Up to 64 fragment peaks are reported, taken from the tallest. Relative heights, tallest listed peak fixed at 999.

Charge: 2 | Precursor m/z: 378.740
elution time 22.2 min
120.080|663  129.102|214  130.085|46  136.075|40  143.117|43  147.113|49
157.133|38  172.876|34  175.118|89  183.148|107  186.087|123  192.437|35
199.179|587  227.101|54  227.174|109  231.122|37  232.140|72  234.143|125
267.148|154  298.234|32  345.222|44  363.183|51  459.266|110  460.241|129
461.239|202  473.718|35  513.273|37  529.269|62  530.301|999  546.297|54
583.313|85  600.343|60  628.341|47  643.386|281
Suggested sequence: IIANIGR
How sure: 0.99
Calculated monoisotopic mass: 755.4654 Da
Bond coverage: 6 of 6
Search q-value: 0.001
Protein match: Protein melted homolog (K10B4.3, O17237)
Residues: 300-306
Organism: Caenorhabditis elegans
Observed mass: 755.465 Da
Order taken from the database: none
Matched peaks:
175.118	y1
186.087	int. AN
199.179	a2
227.174	b2
232.140	y2
345.222	y3
459.266	y4
513.273	y5-NH3
530.301	y5
643.386	y6

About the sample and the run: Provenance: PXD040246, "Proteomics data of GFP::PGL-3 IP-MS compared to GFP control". The sample under study is from Caenorhabditis elegans. Immunoprecipitation-mass spectrometry was used to identify protein components of PGL granules in heat-stressed Caenorhabditis elegans embryos. GFP::PGL-3 was pulled down with GFP-Trap beads from extracts of embryos grown at 26 °C and compared with a GFP-only control pull-down. Conditions of this sample: material: embryos; treatment: heat stress (26 °C); extract: GFP-Trap immunoprecipitation. Digest: trypsin. Which instrument and fragmentation? Orbitrap Exploris 480 and HCD.